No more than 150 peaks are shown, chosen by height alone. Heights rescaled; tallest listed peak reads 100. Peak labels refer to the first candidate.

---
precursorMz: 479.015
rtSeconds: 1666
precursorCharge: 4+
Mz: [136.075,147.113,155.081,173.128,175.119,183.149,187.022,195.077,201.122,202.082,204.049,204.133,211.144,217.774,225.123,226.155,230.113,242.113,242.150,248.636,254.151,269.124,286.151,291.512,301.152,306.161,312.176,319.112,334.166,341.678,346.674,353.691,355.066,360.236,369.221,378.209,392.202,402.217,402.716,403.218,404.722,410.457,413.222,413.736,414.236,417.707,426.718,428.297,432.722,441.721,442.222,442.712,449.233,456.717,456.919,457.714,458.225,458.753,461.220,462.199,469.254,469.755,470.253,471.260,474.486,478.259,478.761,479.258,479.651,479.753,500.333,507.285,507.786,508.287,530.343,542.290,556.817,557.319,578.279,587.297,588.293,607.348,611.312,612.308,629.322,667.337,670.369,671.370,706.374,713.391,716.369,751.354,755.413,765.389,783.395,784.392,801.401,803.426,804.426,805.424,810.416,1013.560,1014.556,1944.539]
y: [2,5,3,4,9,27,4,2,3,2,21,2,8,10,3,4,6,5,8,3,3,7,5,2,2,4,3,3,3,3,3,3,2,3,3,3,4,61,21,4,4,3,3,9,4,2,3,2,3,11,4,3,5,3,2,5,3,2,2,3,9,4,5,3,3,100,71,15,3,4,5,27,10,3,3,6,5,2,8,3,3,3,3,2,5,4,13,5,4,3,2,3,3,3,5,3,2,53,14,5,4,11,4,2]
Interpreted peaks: {"402.217": "y6++", "803.426": "y6", "507.285": "y8++", "183.149": "internal PI-CO", "402.716": "y6++ iso1", "804.426": "y6 iso1", "1013.560": "y8", "507.786": "y8++ iso1", "175.119": "y1", "211.144": "internal PI", "242.150": "b2", "578.279": "y4", "542.290": "b5", "230.113": "internal QT", "783.395": "b8-H2O", "629.322": "b6", "449.233": "y3", "556.817": "y9++", "805.424": "y6 iso2", "1014.556": "y8 iso1", "173.128": "internal TV-CO", "226.155": "internal PK", "403.218": "y6++ iso2", "706.374": "y5", "225.123": "y3++", "508.287": "y8++ iso2", "607.348": "y10++", "312.176": "y2", "353.691": "y5++", "611.312": "b6-H2O", "713.391": "y13-NH3++", "784.392": "b8-H2O iso1", "201.122": "internal TV", "557.319": "y9++ iso1", "458.753": "y7++", "612.308": "b6-NH3", "801.401": "b8", "301.152": "internal TQA"}
Proposed sequence: LQTQASATVPIPKEHHR (confidence 99%)
Mods: none
Formula: C83H137N27O25
Calculated monoisotopic mass: 1912.0279 Da
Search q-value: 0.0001
Protein: Vigilin (Hdlbp, Q8VDJ3)
Position in protein: 147-163
Species: Mus musculus
Observed mass: 1912.031 Da
Residues whose order the peaks leave open: L1-Q2, T3-A5

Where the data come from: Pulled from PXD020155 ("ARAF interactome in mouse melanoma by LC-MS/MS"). Source species: Mus musculus. Experimental condition: strain: NRAS-mutated mouse melanoma cells; material: cultured melanoma cells; medium: HAM F-12 with 10% fetal bovine serum; extract: anti-ARAF immunoprecipitation, on-bead tryptic digest. Proteolytic enzyme: trypsin. Spectra from Q Exactive HF-X, fragmentation method HCD.